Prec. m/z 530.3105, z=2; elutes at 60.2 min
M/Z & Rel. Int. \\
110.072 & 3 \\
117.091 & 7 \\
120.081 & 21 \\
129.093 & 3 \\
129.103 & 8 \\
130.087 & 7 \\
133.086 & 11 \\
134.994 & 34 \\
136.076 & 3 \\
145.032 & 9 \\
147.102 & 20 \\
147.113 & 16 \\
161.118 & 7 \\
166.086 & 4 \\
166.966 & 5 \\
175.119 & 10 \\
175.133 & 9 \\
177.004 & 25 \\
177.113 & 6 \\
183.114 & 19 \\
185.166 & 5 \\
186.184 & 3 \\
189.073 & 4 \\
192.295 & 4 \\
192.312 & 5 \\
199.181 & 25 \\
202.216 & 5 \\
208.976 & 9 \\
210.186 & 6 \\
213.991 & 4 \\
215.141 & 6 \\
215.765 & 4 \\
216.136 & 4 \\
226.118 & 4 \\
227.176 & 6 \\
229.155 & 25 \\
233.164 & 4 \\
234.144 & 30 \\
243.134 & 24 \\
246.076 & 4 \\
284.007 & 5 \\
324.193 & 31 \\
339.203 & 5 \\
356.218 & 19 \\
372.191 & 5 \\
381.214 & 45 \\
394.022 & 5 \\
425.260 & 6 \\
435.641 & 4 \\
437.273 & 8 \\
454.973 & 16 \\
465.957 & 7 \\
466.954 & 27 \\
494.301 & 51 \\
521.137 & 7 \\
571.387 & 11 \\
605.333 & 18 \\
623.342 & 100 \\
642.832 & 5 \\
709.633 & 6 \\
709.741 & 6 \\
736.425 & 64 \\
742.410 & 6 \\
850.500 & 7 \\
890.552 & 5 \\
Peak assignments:
147.113 y1 +K
234.144 y2 +S
381.214 y3 +F
494.301 y4 +I
623.342 y5 +E
736.425 y6 +L
425.260 y7++ +L
324.193 b3 +[Gln->pyro-Glu]-QVL
437.273 b4 +L
129.103 y1-H2O
130.087 y1-NH3
216.136 y2-H2O
605.333 y5-H2O
183.114 a2
199.181 int LL-CO
215.141 int LE-CO
227.176 int LL
243.134 int LE
356.218 int LLE
120.081 immonium F
Sequence: [Gln->pyro-Glu]-QVLLEIFSK
Reliability: firm
Chemical formula: C51H82N10O14
Matched intensity: 58%
Bond coverage: 7 of 8
Species: Homo sapiens
Measured neutral mass: 1058.606 Da
Stretches of unproven order: Q1-V2

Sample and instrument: The sample comes from Homo sapiens. The enzyme used for digestion was trypsin. The fragments were produced by HCD.